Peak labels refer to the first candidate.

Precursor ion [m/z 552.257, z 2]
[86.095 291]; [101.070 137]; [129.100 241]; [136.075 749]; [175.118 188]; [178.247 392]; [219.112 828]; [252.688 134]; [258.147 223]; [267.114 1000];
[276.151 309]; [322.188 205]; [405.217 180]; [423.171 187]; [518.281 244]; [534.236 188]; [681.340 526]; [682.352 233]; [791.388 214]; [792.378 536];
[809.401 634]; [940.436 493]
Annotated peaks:
* 276.151 = y2 +EK
* 518.281 = y4 +LE
* 681.340 = y5 +Y
* 809.401 = y6 +Q
* 940.436 = y7 +M
* 423.171 = b3 +YMQ
* 129.100 = y1-H2O
* 258.147 = y2-H2O
* 791.388 = y6-H2O
* 792.378 = y6-NH3
* 267.114 = a2
* 86.095 = immonium L/I
* 101.070 = immonium Q
* 136.075 = immonium Y
Top candidate: YMQYLEEK
Confidence: 0.99
Formula: C50H74N10O16S | Theoretical neutral mass: 1102.5005 Da | Cleavages seen: 5 of 7 | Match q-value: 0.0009 | Measured neutral mass: 1102.499 Da

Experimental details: Recorded for this sample: organism: Saccharomyces cerevisiae. The digesting enzyme was trypsin. Frag. method: HCD.